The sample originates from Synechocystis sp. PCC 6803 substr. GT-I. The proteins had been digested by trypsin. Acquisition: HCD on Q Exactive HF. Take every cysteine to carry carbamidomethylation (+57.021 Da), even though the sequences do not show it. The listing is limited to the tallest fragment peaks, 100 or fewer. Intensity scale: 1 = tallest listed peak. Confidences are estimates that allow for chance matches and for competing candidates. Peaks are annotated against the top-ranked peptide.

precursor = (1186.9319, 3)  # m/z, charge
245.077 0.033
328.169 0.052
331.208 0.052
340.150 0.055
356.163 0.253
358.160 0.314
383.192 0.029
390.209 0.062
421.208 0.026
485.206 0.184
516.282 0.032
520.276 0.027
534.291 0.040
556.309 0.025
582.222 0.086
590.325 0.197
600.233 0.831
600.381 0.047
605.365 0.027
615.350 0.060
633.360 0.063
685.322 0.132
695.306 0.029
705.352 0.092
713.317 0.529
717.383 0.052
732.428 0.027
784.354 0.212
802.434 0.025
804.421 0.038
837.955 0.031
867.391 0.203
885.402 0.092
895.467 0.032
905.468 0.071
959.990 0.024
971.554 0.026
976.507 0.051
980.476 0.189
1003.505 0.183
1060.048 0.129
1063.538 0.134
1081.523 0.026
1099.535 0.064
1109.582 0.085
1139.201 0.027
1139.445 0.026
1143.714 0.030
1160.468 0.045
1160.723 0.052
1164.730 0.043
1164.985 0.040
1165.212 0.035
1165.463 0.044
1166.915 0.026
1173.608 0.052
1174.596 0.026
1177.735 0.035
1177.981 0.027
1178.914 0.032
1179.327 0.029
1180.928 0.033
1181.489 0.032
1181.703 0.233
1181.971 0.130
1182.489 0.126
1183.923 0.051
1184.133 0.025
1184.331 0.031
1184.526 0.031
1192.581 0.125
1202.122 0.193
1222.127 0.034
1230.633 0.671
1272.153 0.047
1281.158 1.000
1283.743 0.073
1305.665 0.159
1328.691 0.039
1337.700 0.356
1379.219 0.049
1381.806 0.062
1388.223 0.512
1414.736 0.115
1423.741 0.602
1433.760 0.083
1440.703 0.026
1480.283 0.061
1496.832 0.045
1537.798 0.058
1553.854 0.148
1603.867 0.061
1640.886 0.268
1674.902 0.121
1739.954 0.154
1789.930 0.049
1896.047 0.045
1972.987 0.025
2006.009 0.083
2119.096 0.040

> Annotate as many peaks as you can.
1281.158 -> y26²⁺, 600.233 -> b5, 1230.633 -> y25²⁺, 1423.741 -> y29²⁺, 713.317 -> b6, 1388.223 -> y28²⁺, 1337.700 -> y27²⁺, 358.160 -> internal LED, 356.163 -> b3, 784.354 -> b7, 867.391 -> b8-H2O, 590.325 -> y6, 1202.122 -> y24²⁺, 980.476 -> b9-H2O, 485.206 -> b4, 1003.505 -> y20²⁺, 1305.665 -> y13, 1063.538 -> y11, 685.322 -> a6, 1060.048 -> y21²⁺, 1192.581 -> y12, 1674.902 -> y17, 1414.736 -> y29-H2O²⁺, 705.352 -> y7, 885.402 -> b8, 582.222 -> b5-H2O, 1109.582 -> y22²⁺, 2006.009 -> y20, 1433.760 -> y14, 905.468 -> y9, 1099.535 -> b10, 390.209 -> y4, 1603.867 -> y16, 1480.283 -> y30²⁺, 1537.798 -> y31²⁺, 340.150 -> internal LED-H2O, 328.169 -> a3, 1173.608 -> y23²⁺, 717.383 -> y14²⁺, 976.507 -> y10, 1379.219 -> y28-H2O²⁺, 1789.930 -> y18, 1272.153 -> y26-H2O²⁺, 2119.096 -> y21, 1328.691 -> y27-H2O²⁺, 804.421 -> y8, 1222.127 -> y25-NH3²⁺, 1180.928 -> precursor-H2O³⁺, 245.077 -> internal ED, 895.467 -> y18²⁺, 837.955 -> y17²⁺, 695.306 -> b6-H2O, 1440.703 -> b14, 1081.523 -> b10-H2O, 802.434 -> y16²⁺, 959.990 -> y19²⁺

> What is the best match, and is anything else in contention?
[Gln->pyro-Glu]-QMLEDIATLTGGQVISEDAGLKLESATVDSLGSAR (99%)
Probable second peptide in the scan: LVTYGVVSGDVTPIEEIGLVGVR, charge 2, m/z 1186.66; its peaks: 331.208 -> y3, 534.291 -> b5, 600.381 -> y6, 633.360 -> b6, 732.428 -> b7, 971.554 -> y9, 1381.806 -> y13, 1496.832 -> y14, 1553.854 -> y15, 1640.886 -> y16, 1739.954 -> y17, 1896.047 -> y19